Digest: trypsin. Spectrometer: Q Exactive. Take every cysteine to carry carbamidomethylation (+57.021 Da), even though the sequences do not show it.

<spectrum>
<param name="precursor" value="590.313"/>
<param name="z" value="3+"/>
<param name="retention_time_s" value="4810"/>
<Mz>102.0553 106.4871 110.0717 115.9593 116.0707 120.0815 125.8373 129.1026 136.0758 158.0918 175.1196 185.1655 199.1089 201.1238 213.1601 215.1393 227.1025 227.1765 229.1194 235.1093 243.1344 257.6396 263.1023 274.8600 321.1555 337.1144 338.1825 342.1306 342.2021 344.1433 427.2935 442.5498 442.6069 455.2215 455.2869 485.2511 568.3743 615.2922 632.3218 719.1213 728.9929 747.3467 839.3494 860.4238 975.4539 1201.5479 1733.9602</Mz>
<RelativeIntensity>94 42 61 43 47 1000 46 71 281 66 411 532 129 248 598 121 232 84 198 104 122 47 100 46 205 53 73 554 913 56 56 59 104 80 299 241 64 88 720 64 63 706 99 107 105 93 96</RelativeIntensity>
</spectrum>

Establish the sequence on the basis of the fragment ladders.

Taking the precursor at m/z 590.313 with its charge of 3+, we get a neutral mass of 1767.917 Da.

The y-ion series, read from the C-terminus, with a start of 19.018 (water plus a proton):
y1 175.1196: +156.1018 = R
y2 338.1825: +163.0629 = Y
y3 485.2511: +147.0686 = F
y4 632.3218: +147.0707 = F
y5 747.3467: +115.0249 = D
y6 860.4238: +113.0771 = L/I
y7 975.4539: +115.0301 = D
y9 1201.5479: +226.0940 = a gap that may be E + P (this step gives no order)
Beyond the last y ion, up to the whole peptide (MH+): 567.38 = an unresolved gap

b ladder (N-terminus first), start = proton (1.007):
b2 213.1601: +212.1528 = a gap that may be L/I + V (this step gives no order)
b3 342.2021: +129.0420 = E
b4 455.2869: +113.0848 = L/I
b5 568.3743: +113.0874 = L/I

Together the steps give (212.1528 Da)ELL(226.0940 Da)DLDFFYR, with each open stretch written as its mass. L = Leu or Ile.

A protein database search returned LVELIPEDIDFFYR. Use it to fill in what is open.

LV weighs 212.152, for the gap of 212.1528.
PE weighs 226.095, for the gap of 226.0940.
Total: 1767.908 Da calculated, 1767.917 Da from the precursor.

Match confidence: 0.99
Assignments: 175.1196 (y1); 338.1825 (y2); 485.2511 (y3); 632.3218 (y4); 747.3467 (y5); 860.4238 (y6); 975.4539 (y7); 1201.5479 (y9); 213.1601 (b2); 342.2021 (b3); 455.2869 (b4); 568.3743 (b5); 158.0918 (y1-NH3); 321.1555 (y2-NH3); 615.2922 (y4-NH3); 185.1655 (a2); 427.2935 (a4); 199.1089 (PE-CO internal); 201.1238 (VE-CO internal); 215.1393 (EL-CO internal); 227.1025 (PE internal); 227.1765 (LI internal); 229.1194 (VE internal); 235.1093 (DF-CO internal); 243.1344 (EL internal); 263.1023 (DF internal); 342.1306 (PED internal); 344.1433 (DID internal); 102.0553 (E immonium); 120.0815 (F immonium); 136.0758 (Y immonium)